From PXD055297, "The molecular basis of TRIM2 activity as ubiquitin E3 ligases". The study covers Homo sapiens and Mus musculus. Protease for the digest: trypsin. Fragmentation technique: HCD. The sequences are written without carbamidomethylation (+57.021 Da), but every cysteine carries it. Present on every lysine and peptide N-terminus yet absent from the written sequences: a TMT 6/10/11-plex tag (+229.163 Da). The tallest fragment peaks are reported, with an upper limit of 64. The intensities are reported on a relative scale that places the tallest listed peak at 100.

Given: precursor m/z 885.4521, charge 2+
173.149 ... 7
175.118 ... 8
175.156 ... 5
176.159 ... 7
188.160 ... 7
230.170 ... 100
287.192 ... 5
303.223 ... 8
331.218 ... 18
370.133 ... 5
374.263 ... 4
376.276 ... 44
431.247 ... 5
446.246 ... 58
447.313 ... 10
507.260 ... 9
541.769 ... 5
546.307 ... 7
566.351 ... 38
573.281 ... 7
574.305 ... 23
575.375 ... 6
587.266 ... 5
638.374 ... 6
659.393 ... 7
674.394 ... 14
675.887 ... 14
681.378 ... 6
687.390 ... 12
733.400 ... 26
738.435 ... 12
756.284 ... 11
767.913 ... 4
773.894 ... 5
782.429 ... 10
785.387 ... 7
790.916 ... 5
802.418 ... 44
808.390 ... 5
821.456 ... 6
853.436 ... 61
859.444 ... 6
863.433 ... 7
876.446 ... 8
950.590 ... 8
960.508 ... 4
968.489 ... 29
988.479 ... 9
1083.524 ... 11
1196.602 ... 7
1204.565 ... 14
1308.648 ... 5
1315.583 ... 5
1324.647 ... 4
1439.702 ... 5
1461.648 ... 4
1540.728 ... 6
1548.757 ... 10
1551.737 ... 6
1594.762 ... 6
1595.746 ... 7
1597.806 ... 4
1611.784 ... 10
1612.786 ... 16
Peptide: TDQLDGETDW[+3.9949]K
Conf.: strong, 90%
Other possibilities: none found
PTMs: oxidation to kynurenine on W10; Calculated monoisotopic mass: 1768.8885 Da; Precursor error: +0.6 ppm; Measured neutral mass: 1768.890 Da
Fragment matches: {"whole tag": 230.170, "a1": 303.223, "b1": 331.218, "y1": 376.276, "b2": 446.246, "a3": 546.307, "y2": 566.351, "b3": 574.305, "a4": 659.393, "y3": 681.378, "b4": 687.390, "y4": 782.429, "b5-NH3": 785.387, "b5": 802.418, "b6": 859.444, "parent-H2O++": 876.446, "y6": 968.489, "b7": 988.479, "y7": 1083.524, "y8": 1196.602, "b9": 1204.565, "y10": 1439.702}